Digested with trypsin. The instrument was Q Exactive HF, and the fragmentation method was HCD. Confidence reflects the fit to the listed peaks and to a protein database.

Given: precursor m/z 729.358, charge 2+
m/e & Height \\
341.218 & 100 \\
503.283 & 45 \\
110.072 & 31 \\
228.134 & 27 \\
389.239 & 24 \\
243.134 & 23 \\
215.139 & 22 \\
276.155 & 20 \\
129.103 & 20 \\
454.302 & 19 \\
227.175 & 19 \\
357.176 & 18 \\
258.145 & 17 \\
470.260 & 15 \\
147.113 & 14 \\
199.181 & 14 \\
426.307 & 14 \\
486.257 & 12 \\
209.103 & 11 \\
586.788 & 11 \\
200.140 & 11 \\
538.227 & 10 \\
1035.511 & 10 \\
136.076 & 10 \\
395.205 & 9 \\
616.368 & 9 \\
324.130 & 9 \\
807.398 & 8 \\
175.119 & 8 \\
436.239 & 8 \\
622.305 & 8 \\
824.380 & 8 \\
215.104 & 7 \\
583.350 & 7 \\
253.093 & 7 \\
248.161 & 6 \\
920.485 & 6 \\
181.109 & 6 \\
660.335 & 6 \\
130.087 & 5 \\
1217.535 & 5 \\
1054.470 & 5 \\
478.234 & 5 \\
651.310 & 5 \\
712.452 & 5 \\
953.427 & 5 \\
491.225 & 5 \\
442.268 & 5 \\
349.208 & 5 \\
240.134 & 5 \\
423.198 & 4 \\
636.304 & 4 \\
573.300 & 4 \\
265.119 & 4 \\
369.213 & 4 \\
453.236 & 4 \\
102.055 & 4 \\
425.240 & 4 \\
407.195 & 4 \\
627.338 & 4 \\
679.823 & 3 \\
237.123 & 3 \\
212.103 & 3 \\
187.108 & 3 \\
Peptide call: VDAHDIFSHSTTK
Chance of being right: 99%
Theoretical neutral mass: 1456.6947 Da
Share of listed intensity explained: 29%
Backbone bonds with an ion: 12 of 12
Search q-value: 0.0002
Precursor neutral mass: 1456.701 Da
Residues the ladder does not order: none
Peak identities:
| m/z | ion |
|---|---|
| 110.07 | imm(H) |
| 129.10 | y1-18 |
| 130.09 | y1-17 |
| 147.11 | y1 |
| 187.11 | a2 |
| 215.10 | b2 |
| 248.16 | y2 |
| 258.15 | a3 |
| 324.13 | int(DAH) |
| 349.21 | y3 |
| 395.21 | a4 |
| 423.20 | b4 |
| 436.24 | y4 |
| 538.23 | b5 |
| 573.30 | y5 |
| 586.79 | y10^2 |
| 622.31 | y11^2 |
| 651.31 | b6 |
| 660.34 | y6 |
| 679.82 | y12^2 |
| 807.40 | y7 |
| 920.49 | y8 |
| 1035.51 | y9 |